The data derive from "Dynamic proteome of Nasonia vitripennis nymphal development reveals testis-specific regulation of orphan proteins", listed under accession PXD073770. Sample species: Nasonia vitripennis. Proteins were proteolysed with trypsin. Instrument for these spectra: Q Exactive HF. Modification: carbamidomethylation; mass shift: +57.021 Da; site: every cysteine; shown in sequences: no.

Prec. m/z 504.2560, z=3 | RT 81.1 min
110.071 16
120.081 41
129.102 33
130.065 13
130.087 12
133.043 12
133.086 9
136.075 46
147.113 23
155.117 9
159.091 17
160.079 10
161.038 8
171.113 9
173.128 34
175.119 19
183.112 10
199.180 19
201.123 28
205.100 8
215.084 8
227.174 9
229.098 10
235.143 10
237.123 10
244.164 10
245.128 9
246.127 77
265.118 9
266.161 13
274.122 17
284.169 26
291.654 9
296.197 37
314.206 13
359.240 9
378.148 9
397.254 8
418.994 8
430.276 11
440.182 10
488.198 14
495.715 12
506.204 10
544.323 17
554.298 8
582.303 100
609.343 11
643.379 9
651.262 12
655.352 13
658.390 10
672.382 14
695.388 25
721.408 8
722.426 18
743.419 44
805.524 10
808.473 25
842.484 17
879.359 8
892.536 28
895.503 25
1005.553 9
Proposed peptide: CIMTYVAQFLHK [very strong]
Molecular formula: C69H107N17O17S2; Error: -0.7 ppm; Matched intensity: 41%; Observed mass: 1509.746 Da
Fragment annotation: a2 at 246.127, Y immonium at 136.075, y6 at 743.419, F immonium at 120.081, y1-H2O at 129.102, y2 at 284.169, y1 at 147.113, b2 at 274.122, y7 at 842.484, y4 at 544.323, H immonium at 110.071, b4-H2O at 488.198, y5 at 672.382, y2-H2O at 266.161, y5-NH3 at 655.352, a1 at 133.043, b5-H2O at 651.262, y1-NH3 at 130.087, b4 at 506.204, y8 at 1005.553, y3 at 397.254